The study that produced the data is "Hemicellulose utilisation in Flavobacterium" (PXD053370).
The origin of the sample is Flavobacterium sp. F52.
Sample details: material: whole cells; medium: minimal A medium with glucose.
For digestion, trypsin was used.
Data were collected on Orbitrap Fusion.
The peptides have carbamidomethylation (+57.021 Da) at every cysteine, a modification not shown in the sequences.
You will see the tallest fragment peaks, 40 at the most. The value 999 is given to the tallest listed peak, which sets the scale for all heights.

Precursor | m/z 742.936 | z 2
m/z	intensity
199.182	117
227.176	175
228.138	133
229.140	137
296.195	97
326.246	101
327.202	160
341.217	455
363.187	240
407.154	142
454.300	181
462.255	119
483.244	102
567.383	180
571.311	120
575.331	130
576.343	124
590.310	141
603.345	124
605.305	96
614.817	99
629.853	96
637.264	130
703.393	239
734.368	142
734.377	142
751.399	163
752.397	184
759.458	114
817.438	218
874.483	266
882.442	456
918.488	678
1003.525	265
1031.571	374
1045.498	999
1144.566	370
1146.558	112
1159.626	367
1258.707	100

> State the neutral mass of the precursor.
1483.857 Da, found by subtracting 1.00728 from the m/z and multiplying the difference by 2.

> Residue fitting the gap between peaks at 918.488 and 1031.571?
Subtraction gives 113.083, which matches the residue mass of leucine or isoleucine (L/I) (113.084).

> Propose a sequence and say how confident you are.
ILVQITNLQSIDK
Confidence in the match: 0.99

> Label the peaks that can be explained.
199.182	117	a2+
227.176	175	b2+
228.138	133	?
229.140	137	?
296.195	97	?
326.246	101	b3+
327.202	160	?
341.217	455	int(LVQ)
363.187	240	?
407.154	142	?
454.300	181	b4+
462.255	119	y4+
483.244	102	?
567.383	180	b5+
571.311	120	y10-H2O++
575.331	130	?
576.343	124	?
590.310	141	y5+
603.345	124	?
605.305	96	?
614.817	99	?
629.853	96	y11++
637.264	130	?
703.393	239	y6+
734.368	142	?
734.377	142	?
751.399	163	?
752.397	184	?
759.458	114	?
817.438	218	y7+
874.483	266	?
882.442	456	?
918.488	678	y8+
1003.525	265	?
1031.571	374	y9+
1045.498	999	?
1144.566	370	?
1146.558	112	?
1159.626	367	y10+
1258.707	100	y11+
Likely also present: GYNFEDAIVISEK, charge 2, m/z 742.87; its peaks: y3+ 363.187, y7+ 759.458, y8+ 874.483, y9+ 1003.525